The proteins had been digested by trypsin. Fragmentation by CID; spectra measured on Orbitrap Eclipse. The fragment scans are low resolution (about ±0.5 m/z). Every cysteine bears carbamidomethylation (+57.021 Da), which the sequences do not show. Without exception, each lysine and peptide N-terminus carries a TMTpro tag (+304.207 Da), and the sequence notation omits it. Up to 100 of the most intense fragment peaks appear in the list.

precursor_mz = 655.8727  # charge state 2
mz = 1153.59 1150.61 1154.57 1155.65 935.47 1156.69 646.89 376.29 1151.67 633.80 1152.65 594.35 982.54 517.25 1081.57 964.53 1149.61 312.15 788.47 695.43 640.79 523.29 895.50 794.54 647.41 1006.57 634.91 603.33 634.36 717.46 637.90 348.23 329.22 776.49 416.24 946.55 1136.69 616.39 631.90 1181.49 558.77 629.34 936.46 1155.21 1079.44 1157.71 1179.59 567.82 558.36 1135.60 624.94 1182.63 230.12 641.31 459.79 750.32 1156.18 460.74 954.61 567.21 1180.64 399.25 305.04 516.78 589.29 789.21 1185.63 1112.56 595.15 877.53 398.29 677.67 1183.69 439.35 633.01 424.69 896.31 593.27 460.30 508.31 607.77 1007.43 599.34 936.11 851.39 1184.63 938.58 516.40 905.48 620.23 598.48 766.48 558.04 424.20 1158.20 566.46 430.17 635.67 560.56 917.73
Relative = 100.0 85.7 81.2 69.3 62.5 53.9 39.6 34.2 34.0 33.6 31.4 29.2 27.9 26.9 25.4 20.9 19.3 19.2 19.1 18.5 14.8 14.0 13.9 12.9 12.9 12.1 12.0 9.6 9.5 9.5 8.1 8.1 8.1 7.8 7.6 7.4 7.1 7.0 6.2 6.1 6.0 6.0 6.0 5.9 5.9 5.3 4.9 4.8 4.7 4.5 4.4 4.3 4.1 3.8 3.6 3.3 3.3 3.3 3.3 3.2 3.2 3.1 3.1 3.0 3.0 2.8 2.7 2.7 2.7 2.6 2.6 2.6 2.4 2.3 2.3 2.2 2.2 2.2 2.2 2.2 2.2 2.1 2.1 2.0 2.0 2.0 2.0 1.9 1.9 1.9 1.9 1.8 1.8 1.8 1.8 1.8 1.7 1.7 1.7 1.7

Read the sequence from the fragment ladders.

At charge 2+, a precursor m/z of 655.8727 gives a neutral mass of 1309.731 Da.

Starting from water plus a proton (19.018), the y series reads from the C-terminus:
y(n) 329.22: +310.20 = a mass that would fit F + Y, or M(+15.99) + Y
y(n) 416.24: +87.02 = S
y(n) 517.25: +101.01 = T
y(n) 616.39: +99.14 = V
y(n) 717.46: +101.07 = T
y(n) 788.47: +71.01 = A
y(n) 935.47: +147.00 = F
Going from the last y ion to the whole peptide (MH+): 375.27 = A with the terminal +304.21

Reading from the N-terminal end, the b series starts at a proton (1.007):
b1 376.29: +375.28 = A with the terminal +304.21
b2 523.29: +147.00 = F
b3 594.35: +71.06 = A
b4 695.43: +101.08 = T
b5 794.54: +99.11 = V
b6 895.50: +100.96 = T
b7 982.54: +87.04 = S
b9 1136.69: +154.15 = a mass that would fit G + P
Spacing between the final b ion and MH+ minus water: 156.04 = R

From these steps alone: AFATVTS<gap 154.15>R.

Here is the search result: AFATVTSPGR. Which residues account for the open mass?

Gap 154.15 -> PG (154.074)
Total: 1309.731 Da calculated, 1309.731 Da from the precursor.

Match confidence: 0.99
What each peak is: y3 +PGR at 329.22 | y4 +S at 416.24 | y5 +T at 517.25 | y6 +V at 616.39 | y7 +T at 717.46 | y8 +A at 788.47 | y9 +F at 935.47 | b1 +A at 376.29 | b2 +F at 523.29 | b3 +A at 594.35 | b4 +T at 695.43 | b5 +V at 794.54 | b6 +T at 895.50 | b7 +S at 982.54 | b9 +PG at 1136.69 | y3-NH3 at 312.15 | y4-H2O at 398.29 | y4-NH3 at 399.25 | y6-NH3 at 599.34 | b5-H2O at 776.49 | b6-H2O at 877.53 | b7-H2O at 964.53 | a1 at 348.23 | precursor-H2O(2+) at 646.89 | b3 isotope at 595.15 | b6 isotope at 896.31